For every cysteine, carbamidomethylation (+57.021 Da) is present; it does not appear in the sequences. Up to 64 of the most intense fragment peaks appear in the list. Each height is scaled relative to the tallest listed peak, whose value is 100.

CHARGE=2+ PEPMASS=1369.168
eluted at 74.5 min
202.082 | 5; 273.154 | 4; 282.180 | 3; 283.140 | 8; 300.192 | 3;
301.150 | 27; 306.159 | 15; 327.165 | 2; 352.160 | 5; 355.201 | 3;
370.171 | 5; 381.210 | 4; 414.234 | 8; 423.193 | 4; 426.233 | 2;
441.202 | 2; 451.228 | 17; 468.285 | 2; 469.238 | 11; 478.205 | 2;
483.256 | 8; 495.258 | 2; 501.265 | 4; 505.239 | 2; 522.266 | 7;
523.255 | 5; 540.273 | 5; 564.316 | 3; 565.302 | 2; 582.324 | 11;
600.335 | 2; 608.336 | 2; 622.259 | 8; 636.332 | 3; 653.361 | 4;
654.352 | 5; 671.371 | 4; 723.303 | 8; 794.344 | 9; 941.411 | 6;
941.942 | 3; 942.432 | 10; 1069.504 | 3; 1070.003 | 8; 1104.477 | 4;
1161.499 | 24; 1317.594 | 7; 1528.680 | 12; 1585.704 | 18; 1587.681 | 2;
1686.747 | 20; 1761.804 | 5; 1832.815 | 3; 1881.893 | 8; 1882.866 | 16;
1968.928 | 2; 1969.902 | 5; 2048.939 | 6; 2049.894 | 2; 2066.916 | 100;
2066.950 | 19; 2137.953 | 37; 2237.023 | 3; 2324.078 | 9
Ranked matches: {"NSVISVAPSPVTGPNGVGYFATGSGDMR": 0.99}
Modified residues: none
Molecular formula: C118H185N33O40S
Calculated monoisotopic mass: 2736.3177 Da
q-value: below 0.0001
Taxon: Sordaria macrospora
Observed mass: 2736.321 Da
Fragment matches:
b3	301.150
y11	1161.499
y17	1686.747
y21	2066.950
y16	1585.704
y19	1882.866
y2	306.159
y15	1528.680
b6-H2O	582.324
y8	794.344
y24	2324.078
y6	622.259
b5-H2O	483.256
y7	723.303
b4	414.234
b3-H2O	283.140
y13	1317.594
y21-H2O	2048.939
y9	941.411
y20	1969.902
TGPN internal	370.171
b7-NH3	654.352
b2	202.082
b7	671.371
b7-H2O	653.361
a3	273.154
y10	1104.477
b5	501.265
PSPV internal	381.210
SVI-H2O internal	282.180
y19(2+)	941.942
y22(2+)	1069.504
SVI internal	300.192
b6	600.335
y4	478.205

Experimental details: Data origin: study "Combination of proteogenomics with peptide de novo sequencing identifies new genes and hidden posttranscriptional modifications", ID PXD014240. Biological source: Sordaria macrospora. The sample: strain: R19027 (wild type); genotype: wild type; genome: PRJNA391581; material: mycelium; time: 7 days; medium: BMM liquid medium; method: trypsin digestion, pH 8. The digestion used trypsin.